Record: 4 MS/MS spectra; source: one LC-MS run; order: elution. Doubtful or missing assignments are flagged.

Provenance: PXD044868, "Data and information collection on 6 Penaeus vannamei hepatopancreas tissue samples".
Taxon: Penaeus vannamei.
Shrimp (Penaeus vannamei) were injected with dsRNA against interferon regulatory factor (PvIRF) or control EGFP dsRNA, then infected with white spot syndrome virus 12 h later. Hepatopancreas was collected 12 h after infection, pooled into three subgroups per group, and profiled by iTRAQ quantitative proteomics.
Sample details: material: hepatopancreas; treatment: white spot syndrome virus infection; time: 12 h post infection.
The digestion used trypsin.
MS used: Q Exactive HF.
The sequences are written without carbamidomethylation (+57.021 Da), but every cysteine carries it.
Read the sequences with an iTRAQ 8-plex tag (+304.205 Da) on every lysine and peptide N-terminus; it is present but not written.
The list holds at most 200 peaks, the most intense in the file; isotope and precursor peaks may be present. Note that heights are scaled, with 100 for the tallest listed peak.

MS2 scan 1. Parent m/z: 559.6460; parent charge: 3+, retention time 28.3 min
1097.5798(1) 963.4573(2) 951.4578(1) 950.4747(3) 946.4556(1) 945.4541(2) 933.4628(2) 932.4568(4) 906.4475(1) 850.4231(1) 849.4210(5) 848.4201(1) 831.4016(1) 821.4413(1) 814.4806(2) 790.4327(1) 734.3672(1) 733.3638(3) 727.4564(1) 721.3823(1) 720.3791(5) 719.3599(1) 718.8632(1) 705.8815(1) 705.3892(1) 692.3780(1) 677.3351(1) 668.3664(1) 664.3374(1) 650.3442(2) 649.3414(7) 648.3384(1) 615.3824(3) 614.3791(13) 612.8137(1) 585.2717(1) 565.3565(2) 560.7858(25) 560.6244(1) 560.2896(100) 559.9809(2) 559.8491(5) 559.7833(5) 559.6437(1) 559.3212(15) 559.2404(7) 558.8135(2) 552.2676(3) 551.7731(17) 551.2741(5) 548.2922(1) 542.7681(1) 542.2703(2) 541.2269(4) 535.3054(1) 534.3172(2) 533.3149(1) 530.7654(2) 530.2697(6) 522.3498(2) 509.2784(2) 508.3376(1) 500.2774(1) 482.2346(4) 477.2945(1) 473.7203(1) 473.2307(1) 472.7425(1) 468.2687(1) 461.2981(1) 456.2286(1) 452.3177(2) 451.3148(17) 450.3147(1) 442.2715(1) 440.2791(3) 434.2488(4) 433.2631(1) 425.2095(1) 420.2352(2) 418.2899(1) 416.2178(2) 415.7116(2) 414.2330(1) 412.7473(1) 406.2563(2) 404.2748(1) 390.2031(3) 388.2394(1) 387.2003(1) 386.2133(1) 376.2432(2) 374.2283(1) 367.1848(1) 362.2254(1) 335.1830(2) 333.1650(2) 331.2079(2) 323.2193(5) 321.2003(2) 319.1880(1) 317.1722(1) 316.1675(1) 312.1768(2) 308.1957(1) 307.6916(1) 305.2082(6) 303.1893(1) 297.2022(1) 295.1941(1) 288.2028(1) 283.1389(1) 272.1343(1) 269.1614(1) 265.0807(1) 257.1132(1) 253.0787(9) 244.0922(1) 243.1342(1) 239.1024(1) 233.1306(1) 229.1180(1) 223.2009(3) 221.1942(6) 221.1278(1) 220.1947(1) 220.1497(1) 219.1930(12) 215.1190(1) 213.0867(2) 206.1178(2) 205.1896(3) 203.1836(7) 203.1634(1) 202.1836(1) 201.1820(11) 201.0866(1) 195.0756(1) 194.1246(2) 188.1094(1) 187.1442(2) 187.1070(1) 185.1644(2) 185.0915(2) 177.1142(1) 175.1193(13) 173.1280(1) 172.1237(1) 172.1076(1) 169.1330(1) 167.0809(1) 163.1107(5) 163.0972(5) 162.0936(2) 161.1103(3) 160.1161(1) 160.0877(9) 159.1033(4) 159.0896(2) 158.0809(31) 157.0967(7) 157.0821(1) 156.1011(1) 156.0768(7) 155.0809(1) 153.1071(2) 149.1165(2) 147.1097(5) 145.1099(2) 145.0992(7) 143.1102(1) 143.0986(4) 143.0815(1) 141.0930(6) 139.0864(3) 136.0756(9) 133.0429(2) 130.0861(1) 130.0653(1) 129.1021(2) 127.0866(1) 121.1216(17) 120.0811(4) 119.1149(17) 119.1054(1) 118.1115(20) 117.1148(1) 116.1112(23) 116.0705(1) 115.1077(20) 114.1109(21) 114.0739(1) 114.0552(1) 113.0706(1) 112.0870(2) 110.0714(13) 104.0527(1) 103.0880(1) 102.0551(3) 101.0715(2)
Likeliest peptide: TAGDAETIYK - 95%
Matched peaks:
102.06  immonium E
114.11  tag reporter
115.11  tag reporter
116.11  tag reporter
117.11  tag reporter
118.11  tag reporter
119.11  tag reporter
119.11  tag reporter
121.12  tag reporter
136.08  immonium Y
305.21  tag ion
307.69  y2^2
308.20  y2^2 isotope
406.26  b1
451.31  y1
452.32  y1 isotope
477.29  b2
534.32  b3
559.64  precursor^3
614.38  y2
615.38  y2 isotope
649.34  b4
650.34  b4 isotope
720.38  b5
721.38  b5 isotope
727.46  y3
831.40  b6-H2O
849.42  b6
850.42  b6 isotope
932.46  b7-H2O
933.46  b7-H2O isotope
950.47  b7

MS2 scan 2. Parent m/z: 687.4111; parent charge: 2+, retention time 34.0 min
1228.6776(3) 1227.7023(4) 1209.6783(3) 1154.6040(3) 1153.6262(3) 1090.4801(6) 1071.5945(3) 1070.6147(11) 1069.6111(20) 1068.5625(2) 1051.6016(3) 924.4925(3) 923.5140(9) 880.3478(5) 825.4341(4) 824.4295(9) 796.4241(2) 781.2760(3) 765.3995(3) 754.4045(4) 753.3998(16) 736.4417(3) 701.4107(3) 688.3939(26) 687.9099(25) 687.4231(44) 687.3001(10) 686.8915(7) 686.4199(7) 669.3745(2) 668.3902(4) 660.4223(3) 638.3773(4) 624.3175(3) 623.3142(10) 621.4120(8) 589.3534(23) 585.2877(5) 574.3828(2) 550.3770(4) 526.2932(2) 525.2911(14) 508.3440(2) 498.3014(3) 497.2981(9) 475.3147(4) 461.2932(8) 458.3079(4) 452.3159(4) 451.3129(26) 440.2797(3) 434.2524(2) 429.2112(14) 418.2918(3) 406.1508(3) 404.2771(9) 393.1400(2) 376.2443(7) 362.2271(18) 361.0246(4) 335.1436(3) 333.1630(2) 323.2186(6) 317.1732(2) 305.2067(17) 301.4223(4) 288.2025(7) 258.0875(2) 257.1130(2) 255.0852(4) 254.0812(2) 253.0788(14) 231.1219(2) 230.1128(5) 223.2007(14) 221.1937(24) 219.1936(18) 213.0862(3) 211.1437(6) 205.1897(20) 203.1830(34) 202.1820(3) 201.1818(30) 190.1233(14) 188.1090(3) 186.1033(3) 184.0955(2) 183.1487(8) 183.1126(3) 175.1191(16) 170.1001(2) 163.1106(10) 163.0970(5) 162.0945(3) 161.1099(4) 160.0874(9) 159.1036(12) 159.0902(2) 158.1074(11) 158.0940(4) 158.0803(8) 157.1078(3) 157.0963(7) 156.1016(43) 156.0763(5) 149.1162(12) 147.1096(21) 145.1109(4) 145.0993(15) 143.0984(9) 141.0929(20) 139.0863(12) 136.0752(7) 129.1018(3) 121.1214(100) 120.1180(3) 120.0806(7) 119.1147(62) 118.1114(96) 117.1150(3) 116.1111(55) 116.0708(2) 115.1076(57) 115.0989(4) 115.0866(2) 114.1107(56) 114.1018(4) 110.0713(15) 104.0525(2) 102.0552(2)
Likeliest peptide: GYLDAVK - 85% or anything else - 15%
Matched peaks:
114.10  tag reporter
114.11  tag reporter
115.11  tag reporter
116.11  tag reporter
117.12  tag reporter
118.11  tag reporter
119.11  tag reporter
120.12  tag reporter
121.12  tag reporter
136.08  immonium Y
305.21  tag ion
362.23  b1
451.31  y1
452.32  y1 isotope
497.30  a2
498.30  a2 isotope
525.29  b2
526.29  b2 isotope
550.38  y2
621.41  y3
638.38  b3
736.44  y4
753.40  b4
754.40  b4 isotope
824.43  b5
825.43  b5 isotope
923.51  b6

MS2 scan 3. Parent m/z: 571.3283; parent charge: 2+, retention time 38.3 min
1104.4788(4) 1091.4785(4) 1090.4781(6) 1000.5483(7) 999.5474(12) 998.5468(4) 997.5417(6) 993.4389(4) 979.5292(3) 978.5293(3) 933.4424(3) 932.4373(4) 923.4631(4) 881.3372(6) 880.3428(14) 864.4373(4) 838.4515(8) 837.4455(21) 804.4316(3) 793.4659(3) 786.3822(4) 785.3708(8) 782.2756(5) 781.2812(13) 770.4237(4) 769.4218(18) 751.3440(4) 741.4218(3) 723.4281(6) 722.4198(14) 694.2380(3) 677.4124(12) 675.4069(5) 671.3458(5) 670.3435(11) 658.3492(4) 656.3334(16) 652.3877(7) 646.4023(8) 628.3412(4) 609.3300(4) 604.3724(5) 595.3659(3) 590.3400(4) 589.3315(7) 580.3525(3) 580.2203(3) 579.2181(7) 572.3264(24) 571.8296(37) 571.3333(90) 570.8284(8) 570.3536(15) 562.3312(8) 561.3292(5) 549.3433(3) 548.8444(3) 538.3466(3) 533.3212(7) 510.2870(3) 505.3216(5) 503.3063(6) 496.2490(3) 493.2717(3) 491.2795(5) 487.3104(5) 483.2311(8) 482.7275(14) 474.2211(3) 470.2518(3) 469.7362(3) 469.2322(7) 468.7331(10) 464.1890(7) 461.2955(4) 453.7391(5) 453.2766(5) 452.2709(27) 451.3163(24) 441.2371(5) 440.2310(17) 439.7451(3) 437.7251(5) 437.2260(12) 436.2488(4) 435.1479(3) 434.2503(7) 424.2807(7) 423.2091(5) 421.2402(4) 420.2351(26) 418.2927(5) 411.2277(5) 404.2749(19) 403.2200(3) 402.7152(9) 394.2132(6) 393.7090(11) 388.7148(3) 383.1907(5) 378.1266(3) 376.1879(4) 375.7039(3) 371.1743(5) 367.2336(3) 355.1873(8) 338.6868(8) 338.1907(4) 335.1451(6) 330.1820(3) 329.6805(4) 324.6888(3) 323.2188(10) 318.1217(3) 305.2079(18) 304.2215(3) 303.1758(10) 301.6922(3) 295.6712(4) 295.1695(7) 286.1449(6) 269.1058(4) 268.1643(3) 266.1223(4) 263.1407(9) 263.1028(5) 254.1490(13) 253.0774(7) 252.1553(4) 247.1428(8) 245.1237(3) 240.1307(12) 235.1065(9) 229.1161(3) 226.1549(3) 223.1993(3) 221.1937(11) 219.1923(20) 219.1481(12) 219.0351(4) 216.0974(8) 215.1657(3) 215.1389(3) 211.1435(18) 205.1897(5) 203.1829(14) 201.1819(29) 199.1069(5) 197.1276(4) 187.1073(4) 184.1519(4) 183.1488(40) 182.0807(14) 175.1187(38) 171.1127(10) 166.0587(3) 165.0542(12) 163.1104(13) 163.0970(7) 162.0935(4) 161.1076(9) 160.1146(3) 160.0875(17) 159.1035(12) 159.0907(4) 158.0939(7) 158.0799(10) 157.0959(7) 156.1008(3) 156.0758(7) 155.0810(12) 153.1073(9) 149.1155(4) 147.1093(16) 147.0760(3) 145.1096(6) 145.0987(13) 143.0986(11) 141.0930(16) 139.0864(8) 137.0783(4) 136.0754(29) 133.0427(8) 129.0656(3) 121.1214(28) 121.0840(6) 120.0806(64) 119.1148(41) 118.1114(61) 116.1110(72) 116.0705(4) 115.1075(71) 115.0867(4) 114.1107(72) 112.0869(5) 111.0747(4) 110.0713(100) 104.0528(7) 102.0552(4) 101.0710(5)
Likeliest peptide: no confident match

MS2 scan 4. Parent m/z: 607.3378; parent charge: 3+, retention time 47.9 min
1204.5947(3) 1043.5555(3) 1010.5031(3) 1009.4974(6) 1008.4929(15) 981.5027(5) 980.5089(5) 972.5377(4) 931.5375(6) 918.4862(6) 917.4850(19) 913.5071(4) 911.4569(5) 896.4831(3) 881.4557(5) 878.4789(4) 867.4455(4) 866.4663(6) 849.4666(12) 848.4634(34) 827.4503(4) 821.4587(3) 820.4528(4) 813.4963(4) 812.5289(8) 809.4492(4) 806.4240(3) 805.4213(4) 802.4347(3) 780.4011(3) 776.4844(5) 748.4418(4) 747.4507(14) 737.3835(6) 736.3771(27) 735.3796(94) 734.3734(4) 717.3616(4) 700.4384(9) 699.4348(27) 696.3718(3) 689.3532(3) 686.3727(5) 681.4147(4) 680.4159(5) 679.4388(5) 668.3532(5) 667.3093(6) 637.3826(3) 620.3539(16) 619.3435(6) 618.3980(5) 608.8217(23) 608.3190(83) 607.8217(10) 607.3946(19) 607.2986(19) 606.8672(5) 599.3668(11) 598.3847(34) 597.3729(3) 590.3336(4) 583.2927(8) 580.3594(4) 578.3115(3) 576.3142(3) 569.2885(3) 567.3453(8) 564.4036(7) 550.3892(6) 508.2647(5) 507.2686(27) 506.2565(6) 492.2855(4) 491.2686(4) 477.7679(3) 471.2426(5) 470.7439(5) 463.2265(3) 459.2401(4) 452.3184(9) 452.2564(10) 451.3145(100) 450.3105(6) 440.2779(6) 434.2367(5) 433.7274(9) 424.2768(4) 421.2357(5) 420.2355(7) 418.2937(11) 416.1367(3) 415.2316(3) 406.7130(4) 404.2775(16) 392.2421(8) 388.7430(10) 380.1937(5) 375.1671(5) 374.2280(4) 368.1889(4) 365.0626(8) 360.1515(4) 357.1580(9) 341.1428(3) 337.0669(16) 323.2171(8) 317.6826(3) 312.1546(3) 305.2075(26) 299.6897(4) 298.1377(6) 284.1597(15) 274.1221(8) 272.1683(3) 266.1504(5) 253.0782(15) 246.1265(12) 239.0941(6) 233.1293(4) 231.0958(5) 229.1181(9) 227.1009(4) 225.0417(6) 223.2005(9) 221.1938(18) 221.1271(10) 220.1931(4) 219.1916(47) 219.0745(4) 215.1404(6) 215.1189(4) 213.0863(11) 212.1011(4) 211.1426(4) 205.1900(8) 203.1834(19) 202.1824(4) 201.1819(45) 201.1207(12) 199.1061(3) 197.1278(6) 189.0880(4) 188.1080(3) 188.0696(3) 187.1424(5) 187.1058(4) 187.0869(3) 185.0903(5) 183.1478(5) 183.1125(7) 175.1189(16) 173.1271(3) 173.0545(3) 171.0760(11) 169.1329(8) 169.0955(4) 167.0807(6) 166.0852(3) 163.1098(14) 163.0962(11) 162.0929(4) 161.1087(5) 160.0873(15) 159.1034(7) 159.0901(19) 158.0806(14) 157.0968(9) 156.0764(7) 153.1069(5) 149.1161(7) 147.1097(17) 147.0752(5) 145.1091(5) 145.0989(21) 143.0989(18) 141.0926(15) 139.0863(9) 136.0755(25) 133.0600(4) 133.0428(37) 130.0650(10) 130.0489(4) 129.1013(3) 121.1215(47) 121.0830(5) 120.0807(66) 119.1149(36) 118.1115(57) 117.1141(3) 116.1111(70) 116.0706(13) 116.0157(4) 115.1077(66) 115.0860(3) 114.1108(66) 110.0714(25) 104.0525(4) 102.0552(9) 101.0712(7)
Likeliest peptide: SDLDICLTFK - 99%
Matched peaks:
114.11  tag reporter
115.11  tag reporter
116.11  tag reporter
117.11  tag reporter
118.11  tag reporter
119.11  tag reporter
121.12  tag reporter
133.04  immonium C(cam)
357.16  int(CLT-H2O)
375.17  int(CLT)
392.24  b1
451.31  y1
452.32  y1 isotope
477.77  y5-H2O^2
507.27  b2
598.38  y2
620.35  b3
699.43  y3
700.44  y3 isotope
717.36  b4-H2O
735.38  b4
736.38  b4 isotope
737.38  b4 2nd isotope
848.46  b5
849.47  b5 isotope
972.54  y5
1008.49  b6
1009.50  b6 isotope
1010.50  b6 2nd isotope